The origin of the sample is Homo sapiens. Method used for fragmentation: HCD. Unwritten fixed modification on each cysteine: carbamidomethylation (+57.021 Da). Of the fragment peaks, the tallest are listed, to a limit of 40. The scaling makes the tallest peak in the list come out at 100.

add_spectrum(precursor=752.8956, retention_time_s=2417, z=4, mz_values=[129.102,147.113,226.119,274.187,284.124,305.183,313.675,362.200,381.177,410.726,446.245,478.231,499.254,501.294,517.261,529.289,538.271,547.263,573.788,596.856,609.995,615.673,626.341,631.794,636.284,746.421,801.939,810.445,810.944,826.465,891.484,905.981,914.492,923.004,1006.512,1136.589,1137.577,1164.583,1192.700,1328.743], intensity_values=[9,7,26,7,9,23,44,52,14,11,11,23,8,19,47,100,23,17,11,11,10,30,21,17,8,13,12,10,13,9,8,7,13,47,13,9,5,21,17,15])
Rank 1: RPFGAPPPADSAPQQNGQPLRPLVPDASK [99%]
Formula: C133H210N40O40; Theoretical neutral mass: 3007.5628 Da; Precursor error: -3.2 ppm; Protein match: PDZ and LIM domain protein 7 (PDLIM7, Q9NR12); Position in protein: 117-145; Organism: Homo sapiens; Neutral mass: 3007.553 Da
Interpreted peaks:
129.102  y1-H2O
147.113  y1
226.119  int(PQ)
284.124  int(PAD)
305.183  y3
313.675  b6++
362.200  b7++
381.177  int(PPAD)
410.726  b8++
446.245  b9++
478.231  int(PPPAD)
499.254  y5-H2O
501.294  a5
517.261  y5
529.289  b5
538.271  b11-H2O++
573.788  b12-H2O++
596.856  y11++
615.673  y17+++
626.341  b6
746.421  y14++
801.939  y15-NH3++
810.445  y15++
810.944  y15++ iso1
826.465  y8
891.484  b9
914.492  y17-NH3++
923.004  y17++
1006.512  b10
1136.589  a12
1164.583  b12
1192.700  y11